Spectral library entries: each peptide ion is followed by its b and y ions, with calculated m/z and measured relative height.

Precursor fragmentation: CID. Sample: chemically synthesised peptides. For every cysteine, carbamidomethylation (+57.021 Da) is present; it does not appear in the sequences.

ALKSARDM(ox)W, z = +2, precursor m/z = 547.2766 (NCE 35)
185.128/3 (b2);
205.097/2 (y1);
236.150/1 (b5²⁺);
312.134/1 (y4²⁺);
313.223/4 (b3);
314.200/1 (b6²⁺);
347.652/1 (y5²⁺);
352.133/10 (y2);
371.714/2 (b7²⁺);
391.169/1 (y6²⁺);
400.255/8 (b4);
445.232/10 (b8²⁺);
455.216/100 (y7²⁺);
467.159/2 (y3);
471.293/2 (b5);
511.758/12 (y8²⁺);
623.261/6 (y4);
627.394/4 (b6);
694.298/19 (y5);
742.421/17 (b7);
781.330/83 (y6);
889.456/2 (b8);
909.425/19 (y7);
1022.509/1 (y8)

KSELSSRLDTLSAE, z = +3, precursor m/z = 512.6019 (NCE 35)
148.060/3 (y1);
173.092/1 (b3²⁺);
219.098/5 (y2);
306.130/4 (y3);
345.177/1 (b3);
394.717/1 (b7²⁺);
419.214/1 (y4);
451.259/1 (b8²⁺);
452.740/1 (y8²⁺);
496.256/1 (y9²⁺);
508.772/1 (b9²⁺);
520.261/1 (y5);
539.772/1 (y10²⁺);
545.293/1 (b5);
559.296/3 (b10²⁺);
596.314/1 (y11²⁺);
615.838/16 (b11²⁺);
632.325/1 (b6);
635.288/1 (y6);
659.354/33 (b12²⁺);
660.836/1 (y12²⁺);
694.873/100 (b13²⁺);
704.352/1 (y13²⁺);
748.372/1 (y7);
1016.537/1 (b9)

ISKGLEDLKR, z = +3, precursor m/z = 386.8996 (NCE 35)
152.111/1 (y2²⁺);
165.113/1 (b3²⁺);
175.119/12 (y1);
201.123/8 (b2);
208.653/58 (y3²⁺);
250.166/1 (b5²⁺);
266.166/9 (y4²⁺);
303.214/13 (y2);
314.687/5 (b6²⁺);
329.218/1 (b3);
330.687/2 (y5²⁺);
372.200/2 (b7²⁺);
387.229/1 (y6²⁺);
415.740/18 (y7²⁺);
416.298/14 (y3);
428.742/1 (b8²⁺);
479.788/53 (y8²⁺);
492.790/1 (b9²⁺);
499.324/2 (b5);
523.304/100 (y9²⁺);
531.325/6 (y4);
628.366/3 (b6);
660.367/3 (y5);
743.393/18 (b7);
773.452/1 (y6);
830.473/3 (y7);
856.477/1 (b8)

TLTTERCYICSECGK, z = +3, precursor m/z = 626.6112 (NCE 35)
204.134/1 (y2);
215.139/5 (b2);
290.623/1 (y5²⁺);
316.187/1 (b3);
351.693/1 (b6²⁺);
364.165/1 (y3);
370.639/4 (y6²⁺);
417.234/1 (b4);
427.181/2 (y7²⁺);
431.708/1 (b7²⁺);
493.208/2 (y4);
508.712/1 (y8²⁺);
513.240/4 (b8²⁺);
569.782/10 (b9²⁺);
580.240/6 (y5);
588.728/1 (y9²⁺);
649.797/1 (b10²⁺);
666.778/3 (y10²⁺);
693.313/1 (b11²⁺);
702.378/1 (b6);
731.300/4 (y11²⁺);
740.270/20 (y6);
757.834/1 (b12²⁺);
781.823/12 (y12²⁺);
832.347/100 (y13²⁺);
837.850/1 (b13²⁺);
853.354/4 (y7);
862.409/1 (b7);
866.360/1 (b14²⁺);
888.889/1 (y14²⁺);
1016.418/1 (y8);
1025.472/2 (b8);
1138.556/1 (b9);
1176.448/1 (y9)

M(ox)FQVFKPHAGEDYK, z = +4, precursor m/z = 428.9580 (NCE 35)
147.113/4 (y1);
213.105/1 (y3²⁺);
273.793/1 (y7³⁺);
277.626/1 (y4²⁺);
295.111/2 (b2);
306.137/1 (y5²⁺);
306.143/1 (y8³⁺);
310.176/76 (y2);
341.656/9 (y6²⁺);
344.509/2 (b8³⁺);
348.842/2 (y9³⁺);
368.188/6 (b9³⁺);
387.195/2 (b10³⁺);
397.865/9 (y10³⁺);
399.204/2 (b6²⁺);
410.185/10 (y7²⁺);
423.170/11 (b3);
425.203/1 (y3);
447.731/100 (b7²⁺);
458.712/4 (y8²⁺);
468.552/93 (b12³⁺);
473.574/5 (y12³⁺);
516.260/5 (b8²⁺);
522.596/14 (y13³⁺);
522.759/14 (y9²⁺);
522.906/14 (b13³⁺);
551.779/1 (b9²⁺);
554.246/2 (y4);
580.289/1 (b10²⁺);
596.293/3 (y10²⁺);
611.267/3 (y5);
645.828/2 (y11²⁺);
669.307/1 (b5);
682.304/2 (y6);
702.324/4 (b12²⁺);
709.857/4 (y12²⁺);
783.391/1 (y13²⁺);
819.363/1 (y7);
894.454/1 (b7);
916.416/1 (y8)

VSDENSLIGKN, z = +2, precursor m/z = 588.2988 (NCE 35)
187.108/7 (b2);
261.156/7 (y2);
302.135/4 (b3);
316.192/1 (y6²⁺);
318.177/100 (y3);
373.214/2 (y7²⁺);
431.177/52 (b4);
431.261/52 (y4);
495.249/5 (y9²⁺);
522.272/17 (b10²⁺);
538.765/9 (y10²⁺);
544.345/13 (y5);
545.220/10 (b5);
631.377/11 (y6);
632.252/9 (b6);
745.336/35 (b7);
745.420/35 (y7);
858.420/67 (b8);
874.463/11 (y8);
915.442/12 (b9);
989.490/29 (y9);
1043.537/15 (b10);
1076.522/13 (y10)

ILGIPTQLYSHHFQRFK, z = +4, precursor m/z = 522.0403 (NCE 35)
227.175/78 (b2);
242.475/1 (y5³⁺);
284.197/15 (b3);
288.161/1 (y6³⁺);
289.674/1 (y4²⁺);
294.181/1 (y2);
333.847/2 (y7³⁺);
363.208/3 (y5²⁺);
397.281/16 (b4);
417.212/3 (y9³⁺);
431.738/1 (y6²⁺);
450.282/2 (y3);
454.251/1 (b12³⁺);
454.907/12 (y10³⁺);
494.334/17 (b5);
497.593/5 (y11³⁺);
500.267/6 (y7²⁺);
503.273/24 (b13³⁺);
543.783/10 (y8²⁺);
545.960/1 (b14³⁺);
595.381/1 (b6);
601.321/15 (y14³⁺);
612.343/2 (b11²⁺);
625.315/33 (y9²⁺);
680.872/3 (b12²⁺);
681.857/39 (y10²⁺);
723.440/6 (b7);
725.409/1 (y5);
745.886/16 (y11²⁺);
754.406/5 (b13²⁺);
796.410/5 (y12²⁺);
818.436/1 (b14²⁺);
836.524/9 (b8);
844.936/100 (y13²⁺);
862.468/1 (y6);
896.486/1 (b15²⁺);
901.478/2 (y14²⁺)

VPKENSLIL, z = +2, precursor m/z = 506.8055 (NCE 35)
197.128/2 (b2);
245.186/25 (y2);
284.658/1 (b5²⁺);
325.223/2 (b3);
328.174/1 (b6²⁺);
358.270/1 (y3);
384.716/22 (b7²⁺);
441.258/100 (b8²⁺);
445.302/1 (y4);
454.266/3 (b4);
457.271/52 (y8²⁺);
559.345/1 (y5);
568.309/7 (b5);
655.341/5 (b6);
688.388/1 (y6);
768.425/89 (b7);
816.483/9 (y7);
881.509/36 (b8);
913.535/10 (y8)

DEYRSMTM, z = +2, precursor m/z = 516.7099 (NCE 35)
150.058/13 (y1);
245.077/32 (b2);
251.106/56 (y2);
313.143/3 (y5²⁺);
326.140/1 (b5²⁺);
382.146/3 (y3);
391.661/2 (b6²⁺);
394.675/2 (y6²⁺);
408.140/5 (b3);
442.184/39 (b7²⁺);
459.196/2 (y7²⁺);
469.179/15 (y4);
564.241/22 (b4);
625.280/19 (y5);
651.273/5 (b5);
782.314/95 (b6);
788.343/70 (y6);
883.361/100 (b7);
917.386/1 (y7)

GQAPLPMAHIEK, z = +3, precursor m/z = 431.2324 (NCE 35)
147.113/1 (y1);
186.087/100 (b2);
195.123/1 (y3²⁺);
257.124/81 (b3);
263.653/1 (y4²⁺);
276.155/1 (y2);
299.171/1 (y5²⁺);
354.177/1 (b4);
364.692/1 (y6²⁺);
389.239/1 (y3);
413.218/36 (y7²⁺);
452.229/1 (b9²⁺);
467.261/2 (b5);
469.760/12 (y8²⁺);
508.771/1 (b10²⁺);
526.298/3 (y4);
564.314/1 (b6);
573.292/1 (b11²⁺);
597.336/4 (y5);
695.354/1 (b7);
728.376/2 (y6);
766.392/1 (b8);
825.429/34 (y7);
938.513/1 (y8);
1016.535/1 (b10)

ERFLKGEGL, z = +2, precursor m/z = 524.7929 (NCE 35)
189.123/11 (y2);
252.145/2 (y5²⁺);
286.151/8 (b2);
318.166/1 (y3);
337.703/3 (b5²⁺);
366.214/5 (b6²⁺);
375.187/7 (y4);
382.221/1 (y7²⁺);
430.735/44 (b7²⁺);
433.219/6 (b3);
459.246/16 (b8²⁺);
460.272/100 (y8²⁺);
503.282/16 (y5);
546.303/34 (b4);
616.366/4 (y6);
674.398/59 (b5);
731.420/9 (b6);
763.435/11 (y7);
860.462/7 (b7);
917.484/1 (b8);
919.536/1 (y8)

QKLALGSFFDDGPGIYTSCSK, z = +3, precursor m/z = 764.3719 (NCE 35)
234.145/1 (y2);
241.107/1 (y4²⁺);
257.161/1 (b2);
306.197/1 (b6²⁺);
370.245/1 (b3);
373.163/1 (y6²⁺);
394.175/6 (y3);
423.248/3 (b8²⁺);
441.282/2 (b4);
458.216/1 (y8²⁺);
481.208/14 (y4);
496.782/1 (b9²⁺);
506.742/26 (y9²⁺);
535.253/13 (y10²⁺);
554.295/10 (b10²⁺);
554.366/10 (b5);
582.255/33 (y5);
592.766/3 (y11²⁺);
611.388/6 (b6);
611.809/6 (b11²⁺);
640.320/7 (b12²⁺);
650.280/5 (y12²⁺);
688.846/1 (b13²⁺);
698.420/5 (b7);
717.357/12 (b14²⁺);
723.814/14 (y13²⁺);
745.319/100 (y6);
773.899/2 (b15²⁺);
797.348/6 (y14²⁺);
840.864/2 (y15²⁺);
845.488/6 (b8);
855.430/8 (b16²⁺);
858.403/9 (y7);
869.375/14 (y16²⁺);
905.954/7 (b17²⁺);
915.424/10 (y8);
925.917/11 (y17²⁺);
949.470/1 (b18²⁺);
961.435/4 (y18²⁺);
992.556/4 (b9);
1012.477/20 (y9);
1017.977/3 (y19²⁺);
1029.485/3 (b19²⁺);
1069.498/15 (y10);
1073.001/2 (b20²⁺);
1107.583/5 (b10);
1184.525/8 (y11);
1222.610/6 (b11);
1279.632/9 (b12);
1299.552/6 (y12);
1446.621/2 (y13);
1593.689/1 (y14)

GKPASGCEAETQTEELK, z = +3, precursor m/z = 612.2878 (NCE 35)
186.124/29 (b2);
195.123/1 (y3²⁺);
221.126/1 (b5²⁺);
260.197/34 (y2);
283.176/1 (b3);
310.169/1 (y5²⁺);
329.652/1 (b7²⁺);
354.214/11 (b4);
374.198/3 (y6²⁺);
389.239/18 (y3);
394.174/9 (b8²⁺);
429.692/14 (b9²⁺);
441.246/8 (b5);
489.243/11 (y8²⁺);
494.214/42 (b10²⁺);
498.267/9 (b6);
518.282/37 (y4);
544.737/48 (b11²⁺);
589.283/9 (y10²⁺);
619.330/66 (y5);
658.298/11 (b7);
659.291/42 (b13²⁺);
669.298/4 (y11²⁺);
697.809/4 (y12²⁺);
723.812/30 (b14²⁺);
741.325/12 (y13²⁺);
747.388/61 (y6);
787.340/44 (b8);
788.333/75 (b15²⁺);
844.875/47 (b16²⁺);
848.436/100 (y7);
858.377/23 (b9);
889.417/2 (y16²⁺);
977.479/37 (y8);
987.420/30 (b10);
1048.516/9 (y9);
1088.468/8 (b11);
1177.558/1 (y10);
1216.526/1 (b12);
1446.617/1 (b14)

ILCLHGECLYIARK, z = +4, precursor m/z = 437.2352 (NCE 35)
147.113/5 (y1);
187.629/3 (y3²⁺);
217.471/1 (y5³⁺);
227.175/55 (b2);
244.171/15 (y4²⁺);
255.166/1 (y6³⁺);
303.214/5 (y2);
319.178/9 (b5²⁺);
325.703/21 (y5²⁺);
351.523/3 (y8³⁺);
370.531/5 (y9³⁺);
374.251/76 (y3);
382.245/5 (y6²⁺);
387.206/24 (b3);
412.210/11 (b7²⁺);
416.217/31 (y10³⁺);
453.912/44 (y11³⁺);
462.260/8 (y7²⁺);
487.335/100 (y4);
492.225/47 (b8²⁺);
500.290/1 (b4);
526.781/3 (y8²⁺);
533.943/6 (b13³⁺);
548.768/26 (b9²⁺);
555.292/63 (y9²⁺);
623.822/71 (y10²⁺);
630.299/21 (b10²⁺);
637.349/2 (b5);
650.398/31 (y5);
680.364/45 (y11²⁺);
694.370/1 (b6);
760.379/9 (y12²⁺);
763.482/2 (y6);
800.410/5 (b13²⁺);
823.413/1 (b7);
923.513/1 (y7);
983.444/12 (b8);
1052.556/1 (y8);
1096.528/4 (b9);
1109.577/1 (y9);
1259.591/1 (b10)